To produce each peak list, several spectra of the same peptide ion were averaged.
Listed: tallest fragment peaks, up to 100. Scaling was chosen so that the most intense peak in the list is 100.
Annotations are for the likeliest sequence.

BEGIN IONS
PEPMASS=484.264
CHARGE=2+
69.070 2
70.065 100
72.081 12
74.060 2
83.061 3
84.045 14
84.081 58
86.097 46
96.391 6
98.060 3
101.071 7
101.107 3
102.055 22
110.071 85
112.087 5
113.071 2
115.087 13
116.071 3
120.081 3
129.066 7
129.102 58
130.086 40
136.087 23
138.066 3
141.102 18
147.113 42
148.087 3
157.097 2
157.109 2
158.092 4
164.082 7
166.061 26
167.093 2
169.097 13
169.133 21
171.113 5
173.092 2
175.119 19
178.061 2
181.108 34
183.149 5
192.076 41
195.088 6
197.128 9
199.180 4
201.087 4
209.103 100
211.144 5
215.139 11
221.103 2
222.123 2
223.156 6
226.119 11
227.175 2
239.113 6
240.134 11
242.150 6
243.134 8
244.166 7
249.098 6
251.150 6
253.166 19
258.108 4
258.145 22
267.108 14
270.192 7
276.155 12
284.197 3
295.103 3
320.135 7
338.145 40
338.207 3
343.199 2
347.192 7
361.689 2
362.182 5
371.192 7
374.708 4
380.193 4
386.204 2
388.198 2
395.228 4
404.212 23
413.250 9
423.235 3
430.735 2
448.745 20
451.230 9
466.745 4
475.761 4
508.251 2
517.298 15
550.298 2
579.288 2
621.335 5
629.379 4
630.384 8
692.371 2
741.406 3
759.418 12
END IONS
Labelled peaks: 84.05 = immonium E-H2O, 84.08 = immonium K-NH3, 86.10 = immonium L/I, 101.07 = int. GA-CO, 101.11 = immonium K, 102.06 = immonium E, 110.07 = immonium H, 129.07 = int. GA, 129.10 = y1-H2O, 130.09 = y1-NH3, 147.11 = y1, 171.11 = int. IG, 173.09 = int. AE-CO, 181.11 = a2, 199.18 = int. II-CO, 201.09 = int. AE, 209.10 = b2, 215.14 = int. EI-CO, 226.12 = b4++, 227.18 = int. II, 239.11 = int. HE-CO, 242.15 = int. IGA, 243.13 = int. EI, 249.10 = int. HE-H2O, 258.11 = int. GAE, 258.15 = y2-H2O, 267.11 = int. HE, 276.16 = y2, 284.20 = int. IIG, 320.14 = b3-H2O, 338.15 = b3, 347.19 = y3, 362.18 = int. HEI-H2O, 371.19 = int. IGAE, 380.19 = int. HEI, 386.20 = y4-H2O, 404.21 = y4, 423.24 = a4, 448.75 = y8++, 451.23 = b4, 517.30 = y5, 621.34 = b6, 630.38 = y6, 692.37 = b7, 741.41 = y7-H2O, 759.42 = y7
Peptide call: AHEIIGAEK
Chance of being right: 0.99
Modified residues: none | Molecular formula: C42H70N12O14 | Backbone bonds with an ion: 8 of 8 | Order not shown by the fragments: none

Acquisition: Origin (species): Escherichia coli. Acquired with HCD fragmentation.